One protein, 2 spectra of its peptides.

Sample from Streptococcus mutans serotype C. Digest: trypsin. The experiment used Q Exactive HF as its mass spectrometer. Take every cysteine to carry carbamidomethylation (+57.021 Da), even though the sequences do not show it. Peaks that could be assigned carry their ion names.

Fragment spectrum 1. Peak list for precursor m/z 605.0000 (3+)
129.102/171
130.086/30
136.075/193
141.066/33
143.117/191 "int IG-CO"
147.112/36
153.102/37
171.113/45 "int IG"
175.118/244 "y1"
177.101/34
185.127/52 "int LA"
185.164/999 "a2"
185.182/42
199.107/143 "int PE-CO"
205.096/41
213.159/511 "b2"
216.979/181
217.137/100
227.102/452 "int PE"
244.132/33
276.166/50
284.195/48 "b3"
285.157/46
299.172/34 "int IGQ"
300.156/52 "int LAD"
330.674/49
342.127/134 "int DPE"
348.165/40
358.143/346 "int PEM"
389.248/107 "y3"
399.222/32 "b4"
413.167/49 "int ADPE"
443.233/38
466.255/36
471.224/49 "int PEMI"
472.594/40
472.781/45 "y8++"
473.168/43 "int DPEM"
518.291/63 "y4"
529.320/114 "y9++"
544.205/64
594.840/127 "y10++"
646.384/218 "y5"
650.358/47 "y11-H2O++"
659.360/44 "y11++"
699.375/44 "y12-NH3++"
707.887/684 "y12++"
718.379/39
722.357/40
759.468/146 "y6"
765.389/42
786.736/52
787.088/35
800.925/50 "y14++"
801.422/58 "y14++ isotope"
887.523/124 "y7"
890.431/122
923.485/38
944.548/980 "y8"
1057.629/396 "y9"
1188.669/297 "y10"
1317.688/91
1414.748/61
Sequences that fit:
1) VLADPEMIGQIKETIR 99%

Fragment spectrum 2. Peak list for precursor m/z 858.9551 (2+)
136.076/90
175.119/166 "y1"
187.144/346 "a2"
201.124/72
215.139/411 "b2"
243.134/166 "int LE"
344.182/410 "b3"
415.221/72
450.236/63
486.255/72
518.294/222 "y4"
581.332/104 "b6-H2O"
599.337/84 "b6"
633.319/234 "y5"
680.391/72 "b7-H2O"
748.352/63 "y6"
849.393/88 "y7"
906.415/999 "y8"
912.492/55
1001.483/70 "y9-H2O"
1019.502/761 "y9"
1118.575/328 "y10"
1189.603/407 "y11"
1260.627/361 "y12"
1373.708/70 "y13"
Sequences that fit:
1) TLEIAAVLGTN(+0.98)DITER 99%

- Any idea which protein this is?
  Phosphoenolpyruvate-protein phosphotransferase (ptsI, P45595).

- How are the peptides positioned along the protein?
  VLADPEMIGQIKETIR (80-95), TLEIAAVLGTNDITER (198-213).

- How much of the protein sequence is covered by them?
  32 of 577 residues; coverage 6%.